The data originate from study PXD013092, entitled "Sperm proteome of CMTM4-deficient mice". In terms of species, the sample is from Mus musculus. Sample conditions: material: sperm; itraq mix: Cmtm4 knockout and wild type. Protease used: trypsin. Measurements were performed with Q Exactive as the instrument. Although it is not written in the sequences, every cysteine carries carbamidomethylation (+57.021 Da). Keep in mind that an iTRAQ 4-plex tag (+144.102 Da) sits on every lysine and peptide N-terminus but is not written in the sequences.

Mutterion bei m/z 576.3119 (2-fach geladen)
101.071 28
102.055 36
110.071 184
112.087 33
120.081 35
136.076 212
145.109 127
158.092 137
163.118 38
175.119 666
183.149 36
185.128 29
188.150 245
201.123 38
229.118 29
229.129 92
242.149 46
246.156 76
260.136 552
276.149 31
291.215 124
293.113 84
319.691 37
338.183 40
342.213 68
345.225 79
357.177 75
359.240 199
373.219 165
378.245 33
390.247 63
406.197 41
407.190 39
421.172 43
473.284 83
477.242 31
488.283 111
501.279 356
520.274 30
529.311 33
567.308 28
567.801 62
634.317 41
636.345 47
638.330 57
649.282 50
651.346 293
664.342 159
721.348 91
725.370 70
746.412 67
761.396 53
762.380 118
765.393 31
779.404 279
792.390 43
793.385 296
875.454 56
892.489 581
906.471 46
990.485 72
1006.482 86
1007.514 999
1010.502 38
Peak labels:
175.119  y1+ +R
246.156  y2+ +A
359.240  y3+ +L
488.283  y4+ +E
651.346  y5+ +Y
779.404  y6+ +Q
892.489  y7+ +L
260.136  b1+ +D
373.219  b2+ +L
501.279  b3+ +Q
664.342  b4+ +Y
793.385  b5+ +E
906.471  b6+ +L
158.092  y1-NH3+
229.129  y2-NH3+
342.213  y3-NH3+
634.317  y5-NH3+
761.396  y6-H2O+
762.380  y6-NH3+
875.454  y7-NH3+
345.225  a2+
473.284  a3+
636.345  a4+
765.393  a5+
567.308  precursor-H2O++
567.801  precursor-NH3++
185.128  internal-LA
242.149  internal-LQ
293.113  internal-YE
406.197  internal-YEL
421.172  internal-QYE
101.071  Imm-Q
102.055  Imm-E
112.087  Imm-R-NH3
136.076  Imm-Y
145.109  tag ion
Rank 1: DLQYELAR
Assignment confidence: high
Competing matches: none close
Modified residues: only the fixed ones
Elemental formula: C48[13C]3H82N13[15N]O16
Monoisotopic mass: 1150.6104 Da
Explained intensity: 66%
Backbone bonds with an ion: 7 of 7
Source protein: Dynein regulatory complex subunit 4 (Gas8, Q60779)
Residues: 419-426
Protein's organism: Mus musculus
Measured neutral mass: 1150.609 Da